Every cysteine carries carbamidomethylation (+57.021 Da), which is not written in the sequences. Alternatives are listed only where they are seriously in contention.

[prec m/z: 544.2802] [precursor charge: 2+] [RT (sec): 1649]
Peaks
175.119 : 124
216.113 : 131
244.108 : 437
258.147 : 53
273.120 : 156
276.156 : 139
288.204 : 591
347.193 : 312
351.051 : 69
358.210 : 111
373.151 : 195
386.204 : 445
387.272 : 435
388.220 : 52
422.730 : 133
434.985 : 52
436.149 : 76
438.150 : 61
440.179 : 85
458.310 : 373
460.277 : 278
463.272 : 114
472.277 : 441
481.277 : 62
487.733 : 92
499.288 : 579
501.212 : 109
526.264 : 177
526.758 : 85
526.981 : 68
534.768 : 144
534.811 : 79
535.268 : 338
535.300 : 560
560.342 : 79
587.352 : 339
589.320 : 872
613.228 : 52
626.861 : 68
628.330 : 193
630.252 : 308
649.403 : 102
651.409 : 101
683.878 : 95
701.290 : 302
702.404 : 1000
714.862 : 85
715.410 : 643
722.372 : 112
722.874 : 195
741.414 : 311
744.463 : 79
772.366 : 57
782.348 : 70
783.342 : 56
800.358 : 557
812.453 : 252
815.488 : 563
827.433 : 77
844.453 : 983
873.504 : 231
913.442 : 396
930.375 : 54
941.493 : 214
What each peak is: y1 at 175.119, y2 at 288.204, y3 at 387.272, y4 at 458.310, y5 at 587.352, y6 at 715.410, y6^2+ at 358.210, y7 at 844.453, y7^2+ at 422.730, b2 at 244.108, b3 at 373.151, b4 at 501.212, b5 at 630.252, b6 at 701.290, b7 at 800.358, b8 at 913.442, y7-17 at 827.433, b5-17 at 613.228, b7-18 at 782.348, a2 at 216.113, a7 at 772.366
Peptide candidates:
1. GWEQEAVLR (0.99)
Formula: C48H74N14O15
Matched intensity: 41%
Backbone bonds with an ion: 7 of 8
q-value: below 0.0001
Neutral mass: 1086.546 Da
Order not fixed by the main ion series: G1-W2

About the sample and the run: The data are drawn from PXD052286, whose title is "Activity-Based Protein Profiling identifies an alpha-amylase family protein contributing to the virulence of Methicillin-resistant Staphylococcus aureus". Species sampled: Staphylococcus aureus. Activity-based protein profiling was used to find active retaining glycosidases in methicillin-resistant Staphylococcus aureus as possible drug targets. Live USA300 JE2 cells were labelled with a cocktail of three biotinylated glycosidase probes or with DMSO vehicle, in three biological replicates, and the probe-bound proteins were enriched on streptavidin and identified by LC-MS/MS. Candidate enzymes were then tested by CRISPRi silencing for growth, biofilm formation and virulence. Conditions of this sample: strain: USA300 JE2; material: cells; medium: tryptic soy agar with 100 mM MgCl2; time: 24 h growth; extract: streptavidin enrichment of probe-labelled proteins. For digestion, trypsin was used. Precursors were fragmented using CID; instrument: LTQ Orbitrap.